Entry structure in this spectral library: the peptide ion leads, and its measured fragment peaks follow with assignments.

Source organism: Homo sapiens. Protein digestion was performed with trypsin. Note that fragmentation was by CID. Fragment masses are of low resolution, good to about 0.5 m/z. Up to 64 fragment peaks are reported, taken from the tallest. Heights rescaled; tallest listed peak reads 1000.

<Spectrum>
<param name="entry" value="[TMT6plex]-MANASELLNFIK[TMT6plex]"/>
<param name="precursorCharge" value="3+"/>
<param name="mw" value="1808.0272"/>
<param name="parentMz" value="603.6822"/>
<peaks>
  <peak mass_to_charge="228.2" h="10"/>
  <peak mass_to_charge="341.4" h="16"/>
  <peak mass_to_charge="375.2" h="16"/>
  <peak mass_to_charge="376.2" h="490" ann="y1"/>
  <peak mass_to_charge="377.3" h="48" ann="y1 13C"/>
  <peak mass_to_charge="408.7" h="13"/>
  <peak mass_to_charge="443.2" h="12"/>
  <peak mass_to_charge="449.1" h="10"/>
  <peak mass_to_charge="472.2" h="14"/>
  <peak mass_to_charge="473.9" h="270" ann="b7^2"/>
  <peak mass_to_charge="488.4" h="33"/>
  <peak mass_to_charge="489.3" h="495" ann="y2"/>
  <peak mass_to_charge="490.4" h="77" ann="y2 13C"/>
  <peak mass_to_charge="504.2" h="10"/>
  <peak mass_to_charge="530.4" h="394" ann="b8^2"/>
  <peak mass_to_charge="531.3" h="20"/>
  <peak mass_to_charge="537.6" h="14"/>
  <peak mass_to_charge="553.5" h="20" ann="y7^2"/>
  <peak mass_to_charge="554.2" h="17"/>
  <peak mass_to_charge="556.3" h="13"/>
  <peak mass_to_charge="567.9" h="14"/>
  <peak mass_to_charge="578.9" h="13"/>
  <peak mass_to_charge="585.0" h="12"/>
  <peak mass_to_charge="587.3" h="127" ann="b9^2"/>
  <peak mass_to_charge="588.1" h="17"/>
  <peak mass_to_charge="592.5" h="15"/>
  <peak mass_to_charge="594.4" h="11"/>
  <peak mass_to_charge="595.3" h="19"/>
  <peak mass_to_charge="617.2" h="11"/>
  <peak mass_to_charge="636.4" h="95" ann="y3"/>
  <peak mass_to_charge="637.4" h="38" ann="y3 13C"/>
  <peak mass_to_charge="638.5" h="21"/>
  <peak mass_to_charge="646.3" h="13"/>
  <peak mass_to_charge="652.4" h="39"/>
  <peak mass_to_charge="661.0" h="1000" ann="b10^2"/>
  <peak mass_to_charge="662.1" h="51"/>
  <peak mass_to_charge="686.4" h="12"/>
  <peak mass_to_charge="694.8" h="74"/>
  <peak mass_to_charge="704.2" h="12"/>
  <peak mass_to_charge="709.0" h="106"/>
  <peak mass_to_charge="716.6" h="14"/>
  <peak mass_to_charge="717.7" h="380" ann="b11^2"/>
  <peak mass_to_charge="733.5" h="24" ann="y4-NH3"/>
  <peak mass_to_charge="750.5" h="140" ann="y4"/>
  <peak mass_to_charge="751.6" h="54" ann="y4 13C"/>
  <peak mass_to_charge="774.3" h="11"/>
  <peak mass_to_charge="833.3" h="73" ann="b6"/>
  <peak mass_to_charge="834.6" h="28"/>
  <peak mass_to_charge="846.4" h="18"/>
  <peak mass_to_charge="847.3" h="18"/>
  <peak mass_to_charge="863.5" h="17"/>
  <peak mass_to_charge="885.8" h="10"/>
  <peak mass_to_charge="946.4" h="61" ann="b7"/>
  <peak mass_to_charge="947.5" h="21" ann="b7 13C"/>
  <peak mass_to_charge="975.5" h="13"/>
  <peak mass_to_charge="976.5" h="18"/>
  <peak mass_to_charge="1059.6" h="19"/>
  <peak mass_to_charge="1060.6" h="12"/>
</peaks>
</Spectrum>
Confidence in the match: almost certain, 99%